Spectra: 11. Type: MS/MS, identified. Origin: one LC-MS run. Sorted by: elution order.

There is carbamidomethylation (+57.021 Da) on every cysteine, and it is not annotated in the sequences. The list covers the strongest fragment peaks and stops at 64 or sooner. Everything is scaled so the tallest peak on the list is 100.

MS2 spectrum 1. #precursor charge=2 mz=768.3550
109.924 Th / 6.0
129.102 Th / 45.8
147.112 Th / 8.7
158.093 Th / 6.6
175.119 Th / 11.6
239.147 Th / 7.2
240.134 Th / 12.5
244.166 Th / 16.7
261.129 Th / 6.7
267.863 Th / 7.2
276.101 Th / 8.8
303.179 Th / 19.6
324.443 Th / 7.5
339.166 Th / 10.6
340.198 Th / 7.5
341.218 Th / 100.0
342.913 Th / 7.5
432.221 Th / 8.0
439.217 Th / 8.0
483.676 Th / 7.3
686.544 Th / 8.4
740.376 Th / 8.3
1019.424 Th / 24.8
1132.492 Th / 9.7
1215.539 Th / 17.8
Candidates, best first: {"KQM[Oxidation]LAEEEEEQR": 0.90}
Intensity explained: 33% | Source protein: Cilia- and flagella-associated protein 45 (CFAP45, A8I9E8) | Measured neutral mass: 1534.695 Da | Residues whose order the peaks leave open: K1-M3, A5-E9
Assignments: 158.093 = y1-17; 175.119 = y1; 239.147 = b2-18; 240.134 = b2-17; 303.179 = y2; 340.198 = b3-64; 432.221 = y3; 1019.424 = y8; 1132.492 = y9; 1215.539 = b10-18

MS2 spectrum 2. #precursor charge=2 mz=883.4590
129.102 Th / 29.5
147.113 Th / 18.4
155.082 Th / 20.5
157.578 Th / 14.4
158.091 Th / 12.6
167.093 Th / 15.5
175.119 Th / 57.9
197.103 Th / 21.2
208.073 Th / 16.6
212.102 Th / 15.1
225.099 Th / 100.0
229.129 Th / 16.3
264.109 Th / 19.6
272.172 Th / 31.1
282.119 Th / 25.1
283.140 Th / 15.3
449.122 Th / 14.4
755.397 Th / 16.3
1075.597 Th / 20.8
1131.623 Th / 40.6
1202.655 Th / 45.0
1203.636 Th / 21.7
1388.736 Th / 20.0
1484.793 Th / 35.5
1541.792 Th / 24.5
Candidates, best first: {"SHGPGQAGGLSSAAAAALSR": 0.90}
Intensity explained: 65% | Source protein: UBX domain-containing protein (CHLRE_06g293900v5, A0A2K3DQG3) | Measured neutral mass: 1764.903 Da | Residues whose order the peaks leave open: S1-H2, P4-Q6, G8-S19
Assignments: 155.082 = int(GP); 158.091 = y1-17; 175.119 = y1; 197.103 = a2; 212.102 = int(GPG); 225.099 = b2; 264.109 = b3-18; 282.119 = b3; 283.140 = int(PGQ); 1131.623 = y13; 1202.655 = y14; 1484.793 = y17; 1541.792 = y18

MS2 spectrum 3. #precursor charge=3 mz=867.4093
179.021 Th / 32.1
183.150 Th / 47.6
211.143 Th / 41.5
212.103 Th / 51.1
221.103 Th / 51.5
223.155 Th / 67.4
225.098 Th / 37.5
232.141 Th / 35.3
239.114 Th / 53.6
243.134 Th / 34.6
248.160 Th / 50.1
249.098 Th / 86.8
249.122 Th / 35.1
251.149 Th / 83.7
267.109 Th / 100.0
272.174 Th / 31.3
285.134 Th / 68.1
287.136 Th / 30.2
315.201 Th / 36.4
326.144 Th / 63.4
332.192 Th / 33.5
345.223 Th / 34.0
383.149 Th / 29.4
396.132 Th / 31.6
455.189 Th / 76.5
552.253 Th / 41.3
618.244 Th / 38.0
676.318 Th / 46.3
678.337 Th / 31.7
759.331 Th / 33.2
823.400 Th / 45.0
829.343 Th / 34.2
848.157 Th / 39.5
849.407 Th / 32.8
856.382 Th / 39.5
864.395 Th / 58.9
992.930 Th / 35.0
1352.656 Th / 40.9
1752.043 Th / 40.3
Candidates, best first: {"TSHEYVFHTFPIEHYTDTFTK": 0.90}
Intensity explained: 19% | Source protein: Uncharacterized protein (CHLRE_06g283100v5, A8J250) | Measured neutral mass: 2599.206 Da | Residues whose order the peaks leave open: T1-H3, V6-F7, H8-F10, P11-F19, T20-K21
Assignments: 248.160 = y2; 326.144 = b3; 455.189 = b4; 618.244 = b5; 676.318 = y11(2+); 864.395 = b7

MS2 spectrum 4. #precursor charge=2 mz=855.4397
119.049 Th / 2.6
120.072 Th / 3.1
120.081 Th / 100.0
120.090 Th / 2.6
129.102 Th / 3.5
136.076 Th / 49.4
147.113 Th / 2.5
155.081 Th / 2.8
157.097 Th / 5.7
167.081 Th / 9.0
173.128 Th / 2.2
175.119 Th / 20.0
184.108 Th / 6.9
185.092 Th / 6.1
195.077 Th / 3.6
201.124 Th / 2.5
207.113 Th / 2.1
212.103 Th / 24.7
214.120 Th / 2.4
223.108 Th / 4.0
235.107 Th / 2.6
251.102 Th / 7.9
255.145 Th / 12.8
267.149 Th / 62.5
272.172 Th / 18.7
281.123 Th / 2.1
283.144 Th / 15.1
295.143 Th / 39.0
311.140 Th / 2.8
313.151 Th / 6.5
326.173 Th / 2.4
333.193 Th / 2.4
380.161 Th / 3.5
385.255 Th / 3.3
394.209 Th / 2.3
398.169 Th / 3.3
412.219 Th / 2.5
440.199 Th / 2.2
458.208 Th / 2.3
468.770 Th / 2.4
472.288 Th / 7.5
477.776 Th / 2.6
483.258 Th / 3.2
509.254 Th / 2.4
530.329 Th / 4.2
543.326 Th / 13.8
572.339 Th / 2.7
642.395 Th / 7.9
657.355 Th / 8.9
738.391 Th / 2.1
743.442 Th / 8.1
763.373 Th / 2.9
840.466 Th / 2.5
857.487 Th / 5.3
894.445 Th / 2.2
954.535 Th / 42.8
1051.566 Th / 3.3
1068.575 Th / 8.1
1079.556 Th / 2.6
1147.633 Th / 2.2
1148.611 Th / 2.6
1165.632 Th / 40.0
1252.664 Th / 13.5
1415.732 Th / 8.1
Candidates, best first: {"FFYSPNPNTVASLPR": 0.99}
Intensity explained: 90% | Source protein: Subtilase-like serine protease (VLE, A9ZNH0) | Measured neutral mass: 1708.865 Da | Residues whose order the peaks leave open: none
Assignments: 120.081 = imm. F; 136.076 = imm. Y; 157.097 = int(SP-28); 167.081 = int(SP-18); 173.128 = int(TV-28); 175.119 = y1; 184.108 = int(PN-28); 185.092 = int(SP); 201.124 = int(TV); 212.103 = int(PN); 223.108 = int(YS-28); 251.102 = int(YS); 255.145 = y2-17; 267.149 = a2; 272.172 = y2; 283.144 = int(FY-28); 295.143 = b2; 311.140 = int(FY); 313.151 = int(PNT); 380.161 = int(FYS-18); 385.255 = y3; 398.169 = int(FYS); 412.219 = int(PNTV); 440.199 = b3-18; 458.208 = b3; 468.770 = y9-18(2+); 472.288 = y4; 477.776 = y9(2+); 483.258 = int(PNTVA); 543.326 = y5; 642.395 = y6; 743.442 = y7; 840.466 = y8-17; 857.487 = y8; 954.535 = y9; 1051.566 = y10-17; 1068.575 = y10; 1147.633 = y11-18; 1148.611 = y11-17; 1165.632 = y11; 1252.664 = y12; 1415.732 = y13

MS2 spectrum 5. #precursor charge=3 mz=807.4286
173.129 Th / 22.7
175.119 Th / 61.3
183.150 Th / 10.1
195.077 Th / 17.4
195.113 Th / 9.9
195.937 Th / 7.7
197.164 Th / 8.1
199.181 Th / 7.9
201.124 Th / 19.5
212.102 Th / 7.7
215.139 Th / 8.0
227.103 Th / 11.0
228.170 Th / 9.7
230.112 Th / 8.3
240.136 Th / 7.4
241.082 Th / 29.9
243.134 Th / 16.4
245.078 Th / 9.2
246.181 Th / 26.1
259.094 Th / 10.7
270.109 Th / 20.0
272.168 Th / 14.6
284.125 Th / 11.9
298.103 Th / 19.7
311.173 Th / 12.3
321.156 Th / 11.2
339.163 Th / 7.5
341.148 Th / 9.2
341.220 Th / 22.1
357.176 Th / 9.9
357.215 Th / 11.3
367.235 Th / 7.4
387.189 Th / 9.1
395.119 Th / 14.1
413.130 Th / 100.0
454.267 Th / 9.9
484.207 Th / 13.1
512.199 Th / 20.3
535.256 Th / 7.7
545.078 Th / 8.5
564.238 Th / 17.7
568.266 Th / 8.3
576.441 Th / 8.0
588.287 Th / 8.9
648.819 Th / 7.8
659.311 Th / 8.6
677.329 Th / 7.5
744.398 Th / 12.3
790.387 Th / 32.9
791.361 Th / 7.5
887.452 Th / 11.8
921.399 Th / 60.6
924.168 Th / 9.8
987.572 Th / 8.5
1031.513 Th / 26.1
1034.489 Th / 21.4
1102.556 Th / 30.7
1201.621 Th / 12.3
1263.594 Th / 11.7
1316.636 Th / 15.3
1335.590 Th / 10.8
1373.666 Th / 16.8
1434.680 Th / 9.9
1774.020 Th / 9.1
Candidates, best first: {"YREDIEDLTGAAVKEEIIEVK": 0.90}
Intensity explained: 21% | Source protein: Dynein gamma chain, flagellar outer arm (ODA2, Q39575) | Measured neutral mass: 2419.264 Da | Residues whose order the peaks leave open: Y1-D4, E6-D7, G10-A11, A12-V13, K14-E19, V20-K21
Assignments: 228.170 = y2-18; 246.181 = y2; 339.163 = b5(2+); 357.215 = y3-18; 564.238 = b4; 568.266 = b9(2+); 659.311 = b5-18; 677.329 = b5; 921.399 = b7; 987.572 = y8; 1034.489 = b8; 1263.594 = b11; 1316.636 = b12-18

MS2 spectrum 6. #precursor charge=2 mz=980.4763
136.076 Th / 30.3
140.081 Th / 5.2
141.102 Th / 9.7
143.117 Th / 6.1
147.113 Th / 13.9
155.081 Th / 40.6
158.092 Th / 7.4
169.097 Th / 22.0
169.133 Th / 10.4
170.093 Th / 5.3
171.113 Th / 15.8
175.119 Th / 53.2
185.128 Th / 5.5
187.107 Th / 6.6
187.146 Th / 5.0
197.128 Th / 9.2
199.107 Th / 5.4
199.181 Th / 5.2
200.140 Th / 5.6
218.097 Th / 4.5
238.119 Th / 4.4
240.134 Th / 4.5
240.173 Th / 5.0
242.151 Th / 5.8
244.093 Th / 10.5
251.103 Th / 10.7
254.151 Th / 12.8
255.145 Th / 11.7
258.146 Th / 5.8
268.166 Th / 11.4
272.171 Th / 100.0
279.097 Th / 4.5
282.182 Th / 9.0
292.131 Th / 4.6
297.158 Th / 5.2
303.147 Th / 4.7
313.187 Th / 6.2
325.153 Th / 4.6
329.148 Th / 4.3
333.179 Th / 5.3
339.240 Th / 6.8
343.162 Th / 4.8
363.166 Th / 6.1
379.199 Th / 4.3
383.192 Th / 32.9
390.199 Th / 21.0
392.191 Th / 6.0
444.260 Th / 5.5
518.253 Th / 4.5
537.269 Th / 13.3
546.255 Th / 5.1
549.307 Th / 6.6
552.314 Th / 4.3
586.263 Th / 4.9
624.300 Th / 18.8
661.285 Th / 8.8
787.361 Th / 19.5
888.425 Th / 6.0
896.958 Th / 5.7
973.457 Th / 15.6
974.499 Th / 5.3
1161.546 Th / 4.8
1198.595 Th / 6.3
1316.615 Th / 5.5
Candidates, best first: {"VPGLDYDQVSVYSFGGEK": 0.99}
Intensity explained: 36% | Source protein: Uncharacterized protein (CHLRE_03g143827v5, A0A2K3DV21) | Measured neutral mass: 1958.938 Da | Residues whose order the peaks leave open: V1-P2, L4-Q8, S10-V11, G16-E17
Assignments: 136.076 = imm. Y; 147.113 = y1; 169.133 = a2; 197.128 = b2; 244.093 = int(GGE); 254.151 = b3; 258.146 = y2-18; 268.166 = int(PGL); 292.131 = int(SFG); 333.179 = y3; 343.162 = int(DQV); 383.192 = int(PGLD); 390.199 = y4; 537.269 = y5; 546.255 = int(PGLDY); 624.300 = y6; 661.285 = int(PGLDYD); 787.361 = y7; 888.425 = b8; 973.457 = y9

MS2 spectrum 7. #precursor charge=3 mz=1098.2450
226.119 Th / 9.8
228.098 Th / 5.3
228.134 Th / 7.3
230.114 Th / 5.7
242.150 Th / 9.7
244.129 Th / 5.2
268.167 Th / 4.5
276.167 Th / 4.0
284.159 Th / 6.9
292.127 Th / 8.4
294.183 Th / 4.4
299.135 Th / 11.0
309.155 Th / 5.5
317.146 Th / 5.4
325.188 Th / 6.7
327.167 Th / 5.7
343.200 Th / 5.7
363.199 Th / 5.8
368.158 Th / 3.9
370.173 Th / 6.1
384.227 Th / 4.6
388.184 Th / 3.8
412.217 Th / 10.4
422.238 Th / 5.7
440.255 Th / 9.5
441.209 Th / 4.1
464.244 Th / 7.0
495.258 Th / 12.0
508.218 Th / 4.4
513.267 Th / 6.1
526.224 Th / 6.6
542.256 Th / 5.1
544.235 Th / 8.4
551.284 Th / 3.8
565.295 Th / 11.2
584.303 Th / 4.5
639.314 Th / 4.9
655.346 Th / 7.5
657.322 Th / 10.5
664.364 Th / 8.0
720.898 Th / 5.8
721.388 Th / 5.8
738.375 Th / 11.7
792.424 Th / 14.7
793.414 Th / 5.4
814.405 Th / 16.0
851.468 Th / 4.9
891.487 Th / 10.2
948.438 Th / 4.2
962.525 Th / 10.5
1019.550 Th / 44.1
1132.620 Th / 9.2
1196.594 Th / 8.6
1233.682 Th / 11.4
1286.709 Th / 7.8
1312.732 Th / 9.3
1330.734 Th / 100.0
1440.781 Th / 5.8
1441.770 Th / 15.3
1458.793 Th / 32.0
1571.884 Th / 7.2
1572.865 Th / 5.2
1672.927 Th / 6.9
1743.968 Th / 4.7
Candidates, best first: {"GTSSTGALYQPVSGATAATIQPTIGAVQVTTSTR": 0.90}
Intensity explained: 70% | Measured neutral mass: 3291.713 Da | Residues whose order the peaks leave open: G1-A17, T23-I24, T33-R34
Assignments: 226.119 = int(QP); 228.098 = b3-18; 228.134 = int(VQ); 230.114 = int(TGA); 242.150 = int(IQ); 244.129 = int(VSG); 276.167 = y2; 284.159 = int(PVS); 309.155 = int(QPT-18); 317.146 = int(STGA); 325.188 = int(QPV); 327.167 = int(QPT); 343.200 = int(TIQ); 363.199 = y3; 412.217 = int(QPVS); 464.244 = y4; 513.267 = int(PVSGAT); 544.235 = b7-18; 565.295 = y5; 657.322 = b8-18; 664.364 = y6; 720.898 = y14-18(2+); 721.388 = y14-17(2+); 792.424 = y7; 891.487 = y8; 948.438 = b10-18; 962.525 = y9; 1019.550 = y10; 1233.682 = y12; 1312.732 = y13-18; 1330.734 = y13; 1440.781 = y14-18; 1441.770 = y14-17; 1458.793 = y14; 1571.884 = y15; 1672.927 = y16; 1743.968 = y17

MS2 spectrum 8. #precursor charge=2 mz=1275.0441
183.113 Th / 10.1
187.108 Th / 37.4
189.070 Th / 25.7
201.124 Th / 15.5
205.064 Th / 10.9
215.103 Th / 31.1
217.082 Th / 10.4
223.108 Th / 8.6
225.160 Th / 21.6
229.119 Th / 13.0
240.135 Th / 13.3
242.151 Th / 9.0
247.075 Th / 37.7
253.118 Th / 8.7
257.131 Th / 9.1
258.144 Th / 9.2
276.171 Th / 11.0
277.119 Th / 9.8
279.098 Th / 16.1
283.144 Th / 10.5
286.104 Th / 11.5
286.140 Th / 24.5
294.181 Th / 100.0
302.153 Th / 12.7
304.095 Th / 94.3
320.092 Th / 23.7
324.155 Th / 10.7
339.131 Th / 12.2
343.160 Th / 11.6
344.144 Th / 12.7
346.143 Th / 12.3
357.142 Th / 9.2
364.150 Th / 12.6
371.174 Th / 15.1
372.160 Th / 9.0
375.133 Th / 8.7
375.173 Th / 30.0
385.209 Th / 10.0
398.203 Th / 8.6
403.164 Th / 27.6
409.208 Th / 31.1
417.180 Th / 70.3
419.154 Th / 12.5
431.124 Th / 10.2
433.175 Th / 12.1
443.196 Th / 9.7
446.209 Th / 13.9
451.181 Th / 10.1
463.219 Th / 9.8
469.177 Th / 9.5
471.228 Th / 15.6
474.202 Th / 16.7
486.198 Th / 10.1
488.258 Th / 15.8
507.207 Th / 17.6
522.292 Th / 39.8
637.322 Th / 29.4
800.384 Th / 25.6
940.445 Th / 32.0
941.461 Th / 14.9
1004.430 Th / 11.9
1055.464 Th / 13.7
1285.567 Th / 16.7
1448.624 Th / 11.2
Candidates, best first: {"IGMDVASSEFYTEDGM[Oxidation]YDLDFK": 0.90}
Intensity explained: 51% | Measured neutral mass: 2548.074 Da | Residues whose order the peaks leave open: I1-M3, V5-M16, F21-K22
Assignments: 240.135 = int(VAS-18); 258.144 = int(VAS); 276.171 = y2-18; 286.140 = int(DVA); 294.181 = y2; 302.153 = b3; 304.095 = int(GMD); 320.092 = int(DGM[Oxidation]); 344.144 = int(DLD); 346.143 = int(MDV); 364.150 = int(SEF); 403.164 = int(GMDV); 409.208 = y3; 417.180 = b4; 451.181 = int(SSEF); 507.207 = int(YDLD); 522.292 = y4; 637.322 = y5; 800.384 = y6; 940.445 = y8-64; 1055.464 = y9-64; 1448.624 = y12-64

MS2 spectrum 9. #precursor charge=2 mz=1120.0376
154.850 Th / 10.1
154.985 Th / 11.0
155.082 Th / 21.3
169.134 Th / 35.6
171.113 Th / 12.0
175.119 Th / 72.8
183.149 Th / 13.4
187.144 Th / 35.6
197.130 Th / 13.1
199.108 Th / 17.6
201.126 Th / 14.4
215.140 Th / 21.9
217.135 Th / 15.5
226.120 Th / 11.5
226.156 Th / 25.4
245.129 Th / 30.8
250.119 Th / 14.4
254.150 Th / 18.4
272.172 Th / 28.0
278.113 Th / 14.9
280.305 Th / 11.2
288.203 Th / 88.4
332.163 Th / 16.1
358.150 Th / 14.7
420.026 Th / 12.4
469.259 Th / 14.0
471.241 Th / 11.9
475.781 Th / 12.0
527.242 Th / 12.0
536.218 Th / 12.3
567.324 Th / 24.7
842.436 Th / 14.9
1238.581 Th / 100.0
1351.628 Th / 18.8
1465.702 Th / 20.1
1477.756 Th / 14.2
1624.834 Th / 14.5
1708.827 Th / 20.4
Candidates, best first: {"NYGPVGWNIPYAFNENDLR": 0.90}
Intensity explained: 41% | Source protein: Uncharacterized protein (CHLRE_12g555950v5, A0A2K3D5V4) | Measured neutral mass: 2238.061 Da | Residues whose order the peaks leave open: N1-Y2, G3-W7, N8-I9, P10-D17
Assignments: 175.119 = y1; 250.119 = a2; 254.150 = int(GPV); 278.113 = b2; 288.203 = y2; 332.163 = int(PYA); 358.150 = int(GWN); 1238.581 = y10; 1465.702 = y12

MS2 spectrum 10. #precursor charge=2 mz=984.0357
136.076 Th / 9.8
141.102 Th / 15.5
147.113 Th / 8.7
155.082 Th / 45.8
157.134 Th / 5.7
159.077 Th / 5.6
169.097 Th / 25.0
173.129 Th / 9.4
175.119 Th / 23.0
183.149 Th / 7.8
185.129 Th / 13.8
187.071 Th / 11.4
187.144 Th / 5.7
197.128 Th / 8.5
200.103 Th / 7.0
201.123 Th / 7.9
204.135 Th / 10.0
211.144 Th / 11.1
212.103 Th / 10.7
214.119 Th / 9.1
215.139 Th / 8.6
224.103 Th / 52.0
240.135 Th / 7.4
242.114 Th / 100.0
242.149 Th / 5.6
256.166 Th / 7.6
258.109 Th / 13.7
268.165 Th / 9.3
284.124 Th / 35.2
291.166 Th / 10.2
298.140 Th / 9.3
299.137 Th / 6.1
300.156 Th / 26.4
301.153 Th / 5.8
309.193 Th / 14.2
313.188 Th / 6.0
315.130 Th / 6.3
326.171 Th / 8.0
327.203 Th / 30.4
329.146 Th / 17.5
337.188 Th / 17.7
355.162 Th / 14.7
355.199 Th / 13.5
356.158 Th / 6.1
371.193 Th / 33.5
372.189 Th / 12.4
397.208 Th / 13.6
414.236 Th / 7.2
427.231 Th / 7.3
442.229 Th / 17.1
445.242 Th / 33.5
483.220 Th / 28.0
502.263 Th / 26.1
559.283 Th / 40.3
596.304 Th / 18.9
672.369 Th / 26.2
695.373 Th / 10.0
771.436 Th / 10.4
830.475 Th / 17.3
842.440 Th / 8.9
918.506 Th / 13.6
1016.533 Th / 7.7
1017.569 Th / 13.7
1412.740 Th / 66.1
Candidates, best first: {"DALAAIPAEVADTEVAAALR": 0.90}
Intensity explained: 20% | Source protein: Uncharacterized protein (CHLRE_17g740261v5, A0A2K3CRP4) | Measured neutral mass: 1966.057 Da | Residues whose order the peaks leave open: D1-A2, P7-V10, A11-D12, T13-L19
Assignments: 159.077 = a2; 175.119 = y1; 187.071 = b2; 300.156 = b3; 371.193 = b4; 414.236 = a5; 442.229 = b5; 830.475 = y8; 1016.533 = y10; 1412.740 = y14

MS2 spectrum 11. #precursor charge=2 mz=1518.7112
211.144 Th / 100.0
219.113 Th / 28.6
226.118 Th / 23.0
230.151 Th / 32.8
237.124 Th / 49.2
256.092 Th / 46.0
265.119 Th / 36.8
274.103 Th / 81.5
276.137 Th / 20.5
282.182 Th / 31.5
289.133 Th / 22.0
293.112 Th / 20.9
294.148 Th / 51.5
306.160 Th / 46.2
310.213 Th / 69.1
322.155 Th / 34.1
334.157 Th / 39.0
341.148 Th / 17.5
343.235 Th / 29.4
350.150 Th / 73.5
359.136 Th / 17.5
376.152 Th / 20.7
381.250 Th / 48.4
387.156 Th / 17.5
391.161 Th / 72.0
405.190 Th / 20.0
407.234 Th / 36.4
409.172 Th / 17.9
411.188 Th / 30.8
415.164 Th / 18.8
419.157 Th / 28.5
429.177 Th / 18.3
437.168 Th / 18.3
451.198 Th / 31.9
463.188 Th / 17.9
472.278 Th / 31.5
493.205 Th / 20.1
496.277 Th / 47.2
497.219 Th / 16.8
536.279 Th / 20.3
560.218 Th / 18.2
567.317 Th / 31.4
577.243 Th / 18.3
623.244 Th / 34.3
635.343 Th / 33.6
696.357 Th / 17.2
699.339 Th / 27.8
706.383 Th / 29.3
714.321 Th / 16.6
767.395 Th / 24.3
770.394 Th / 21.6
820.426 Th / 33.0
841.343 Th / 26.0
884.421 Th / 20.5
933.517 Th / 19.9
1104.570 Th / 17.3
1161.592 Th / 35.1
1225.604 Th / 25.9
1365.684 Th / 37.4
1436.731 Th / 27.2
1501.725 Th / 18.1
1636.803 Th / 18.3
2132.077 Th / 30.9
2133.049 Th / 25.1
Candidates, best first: {"GDTYWFAPIVADAEAGFGGNLNAYELM[Oxidation]K": 0.90}
Intensity explained: 52% | Measured neutral mass: 3035.408 Da | Residues whose order the peaks leave open: G1-T3, F6-A7, P8-F17, G18-L21, N22-A23, M27-K28
Assignments: 230.151 = y2-64; 256.092 = b3-18; 274.103 = b3; 276.137 = y2-18; 282.182 = int(API); 294.148 = y2; 310.213 = int(PIV); 343.235 = y3-64; 381.250 = int(APIV); 405.190 = int(WFA); 407.234 = y3; 409.172 = a4; 419.157 = b4-18; 437.168 = b4; 451.198 = int(TYW); 472.278 = y4-64; 496.277 = int(PIVAD); 497.219 = int(YWF); 536.279 = y4; 567.317 = int(PIVADA); 623.244 = b5; 635.343 = y5-64; 699.339 = y5; 820.426 = y7-64; 841.343 = b7; 884.421 = y7; 1104.570 = y10-64; 1161.592 = y11-64; 1225.604 = y11; 1365.684 = y13-64; 1636.803 = y16-64; 2132.077 = y21-64

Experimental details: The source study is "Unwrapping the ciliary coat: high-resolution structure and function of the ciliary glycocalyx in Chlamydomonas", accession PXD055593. This one is from Chlamydomonas reinhardtii. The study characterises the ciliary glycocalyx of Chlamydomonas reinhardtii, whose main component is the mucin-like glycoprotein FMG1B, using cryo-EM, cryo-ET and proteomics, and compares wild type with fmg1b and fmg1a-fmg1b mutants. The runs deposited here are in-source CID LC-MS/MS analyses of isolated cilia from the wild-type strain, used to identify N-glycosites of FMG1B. Experimental condition: strain: M32; genotype: wild type; material: isolated cilia. Proteins were proteolysed with trypsin. Acquired on Q Exactive HF with HCD.